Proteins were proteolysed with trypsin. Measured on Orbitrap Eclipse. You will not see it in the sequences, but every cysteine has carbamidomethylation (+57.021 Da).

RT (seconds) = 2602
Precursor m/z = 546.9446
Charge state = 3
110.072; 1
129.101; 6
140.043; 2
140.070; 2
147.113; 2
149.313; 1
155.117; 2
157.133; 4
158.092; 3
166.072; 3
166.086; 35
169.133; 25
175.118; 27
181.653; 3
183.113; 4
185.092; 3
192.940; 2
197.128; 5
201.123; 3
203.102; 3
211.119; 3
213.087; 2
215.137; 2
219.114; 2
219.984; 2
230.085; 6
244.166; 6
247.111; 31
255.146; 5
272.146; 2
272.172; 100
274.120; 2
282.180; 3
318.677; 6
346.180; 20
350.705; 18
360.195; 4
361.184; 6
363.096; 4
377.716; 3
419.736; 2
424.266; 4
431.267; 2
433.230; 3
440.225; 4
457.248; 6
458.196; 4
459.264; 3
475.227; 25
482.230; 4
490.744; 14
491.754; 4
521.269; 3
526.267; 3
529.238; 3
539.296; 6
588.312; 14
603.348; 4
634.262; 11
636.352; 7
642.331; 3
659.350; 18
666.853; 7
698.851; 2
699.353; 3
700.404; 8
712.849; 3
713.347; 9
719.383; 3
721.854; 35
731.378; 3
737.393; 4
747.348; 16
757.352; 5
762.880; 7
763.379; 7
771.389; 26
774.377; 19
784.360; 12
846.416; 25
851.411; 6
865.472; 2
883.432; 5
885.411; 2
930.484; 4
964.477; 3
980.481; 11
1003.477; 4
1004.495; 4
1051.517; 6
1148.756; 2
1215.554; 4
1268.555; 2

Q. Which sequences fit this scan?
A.
1) PVARPDTQDALNADR (confident, 99%)

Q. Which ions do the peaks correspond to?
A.
158.092 → y1-NH3
169.133 → a2
175.118 → y1
185.092 → internal PD-CO
197.128 → b2
213.087 → internal PD
318.677 → b6 2+
360.195 → b7-H2O 2+
361.184 → y3
424.266 → b4
433.230 → b8 2+
440.225 → internal ARPD
458.196 → y4-NH3
475.227 → y4
482.230 → b9-NH3 2+
490.744 → b9 2+
526.267 → b10 2+
588.312 → y5
636.352 → b6
642.331 → y6-NH3
659.350 → y6
712.849 → y13-H2O 2+
713.347 → y13-NH3 2+
719.383 → b7-H2O
721.854 → y13 2+
737.393 → b7
757.352 → y7-NH3
762.880 → y14-NH3 2+
763.379 → y14-NH3 2+ M+1
771.389 → y14 2+
774.377 → y7
885.411 → y8-NH3
980.481 → b9
1003.477 → y9
1051.517 → b10
1215.554 → y11

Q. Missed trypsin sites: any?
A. No missed sites.

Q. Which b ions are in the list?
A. b2, b4, b6, b7, b8, b9 and b10.

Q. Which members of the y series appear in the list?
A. y1, y3, y4, y5, y6, y7, y9, y11, y13 and y14.

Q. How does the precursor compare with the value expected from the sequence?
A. Calc. m/z 546.9447, error -0.1 ppm.